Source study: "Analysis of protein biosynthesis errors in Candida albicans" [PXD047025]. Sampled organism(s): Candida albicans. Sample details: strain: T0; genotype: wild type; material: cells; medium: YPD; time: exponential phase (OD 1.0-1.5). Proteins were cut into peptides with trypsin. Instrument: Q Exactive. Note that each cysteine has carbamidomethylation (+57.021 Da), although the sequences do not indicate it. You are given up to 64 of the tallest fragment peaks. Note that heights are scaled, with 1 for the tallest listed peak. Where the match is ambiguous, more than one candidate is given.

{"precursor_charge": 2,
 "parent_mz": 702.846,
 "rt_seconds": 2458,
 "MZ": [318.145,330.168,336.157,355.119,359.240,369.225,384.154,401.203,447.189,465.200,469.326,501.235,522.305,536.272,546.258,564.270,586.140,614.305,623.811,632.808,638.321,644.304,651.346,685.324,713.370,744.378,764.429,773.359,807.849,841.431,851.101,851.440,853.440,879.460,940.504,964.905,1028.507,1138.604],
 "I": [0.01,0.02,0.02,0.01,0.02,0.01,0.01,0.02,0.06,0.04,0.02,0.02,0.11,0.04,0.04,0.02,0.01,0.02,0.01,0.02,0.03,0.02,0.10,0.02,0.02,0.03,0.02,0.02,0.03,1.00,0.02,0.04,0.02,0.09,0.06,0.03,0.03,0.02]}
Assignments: 744.38 y6, 841.43 y7 +P, 940.50 y8 +V, 336.16 b3 +YAT, 465.20 b4 +E, 564.27 b5 +V, 318.15 b3-H2O, 447.19 b4-H2O, 546.26 b5-H2O, 536.27 a5, 330.17 int(TEV), 401.20 int(ATEV)
Sequence: YATEVPPNFNPR
Confidence: probable, 90%
PTMs: none
Molecular formula: C64H93N17O19
Theoretical neutral mass: 1403.6834 Da
Bond coverage: 4 of 11
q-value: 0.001
From protein: Small heat shock protein 21 (HSP21, Q5AHH4)
Measured neutral mass: 1403.677 Da
Order not shown by the fragments: Y1-T3, P7-R12